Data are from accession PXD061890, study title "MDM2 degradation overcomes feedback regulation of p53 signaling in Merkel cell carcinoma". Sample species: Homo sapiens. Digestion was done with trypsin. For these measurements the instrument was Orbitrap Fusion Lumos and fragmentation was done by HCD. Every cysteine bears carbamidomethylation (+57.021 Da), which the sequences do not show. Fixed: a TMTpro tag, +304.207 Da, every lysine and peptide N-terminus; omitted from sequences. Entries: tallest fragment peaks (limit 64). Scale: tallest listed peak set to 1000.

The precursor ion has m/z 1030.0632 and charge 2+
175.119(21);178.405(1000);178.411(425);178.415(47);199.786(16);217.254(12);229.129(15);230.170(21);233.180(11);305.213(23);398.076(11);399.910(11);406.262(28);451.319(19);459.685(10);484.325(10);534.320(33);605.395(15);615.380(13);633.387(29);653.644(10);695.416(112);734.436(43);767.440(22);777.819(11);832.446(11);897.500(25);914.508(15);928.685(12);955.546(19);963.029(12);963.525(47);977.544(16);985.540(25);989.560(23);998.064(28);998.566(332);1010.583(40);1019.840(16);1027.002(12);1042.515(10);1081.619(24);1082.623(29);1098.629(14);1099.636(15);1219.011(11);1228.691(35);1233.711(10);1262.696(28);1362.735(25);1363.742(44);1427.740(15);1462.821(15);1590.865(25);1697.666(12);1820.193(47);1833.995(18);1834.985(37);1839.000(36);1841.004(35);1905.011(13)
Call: TQVTYLAFPGEM[Oxidation]LLR
Estimated probability: 90%
Other contenders: none
Chemical formula: C88[13C]7H152N20[15N]2O26S | Precursor error: -1.3 ppm | Observed mass: 2058.112 Da | Order not fixed by the main ion series: P9-L14
Peak assignments:
175.119(21) "y1";178.405(1000) "unknown";178.411(425) "unknown";178.415(47) "unknown";199.786(16) "unknown";217.254(12) "unknown";229.129(15) "unknown";230.170(21) "unknown";233.180(11) "unknown";305.213(23) "tag ion";398.076(11) "unknown";399.910(11) "unknown";406.262(28) "b1";451.319(19) "unknown";459.685(10) "unknown";484.325(10) "y4-CH4SO";534.320(33) "b2";605.395(15) "a3";615.380(13) "b3-H2O";633.387(29) "b3";653.644(10) "unknown";695.416(112) "unknown";734.436(43) "b4";767.440(22) "y7-CH4SO";777.819(11) "unknown";832.446(11) "unknown";897.500(25) "b5";914.508(15) "y8-CH4SO";928.685(12) "unknown";955.546(19) "unknown";963.029(12) "unknown";963.525(47) "unknown";977.544(16) "unknown";985.540(25) "y9-CH4SO";989.560(23) "unknown";998.064(28) "p-CH4SO^2+";998.566(332) "unknown";1010.583(40) "b6";1019.840(16) "unknown";1027.002(12) "unknown";1042.515(10) "unknown";1081.619(24) "b7";1082.623(29) "b7 iso1";1098.629(14) "y10-CH4SO";1099.636(15) "y10-CH4SO iso1";1219.011(11) "unknown";1228.691(35) "b8";1233.711(10) "unknown";1262.696(28) "unknown";1362.735(25) "y12-CH4SO";1363.742(44) "unknown";1427.740(15) "unknown";1462.821(15) "unknown";1590.865(25) "unknown";1697.666(12) "unknown";1820.193(47) "unknown";1833.995(18) "unknown";1834.985(37) "unknown";1839.000(36) "unknown";1841.004(35) "unknown";1905.011(13) "unknown"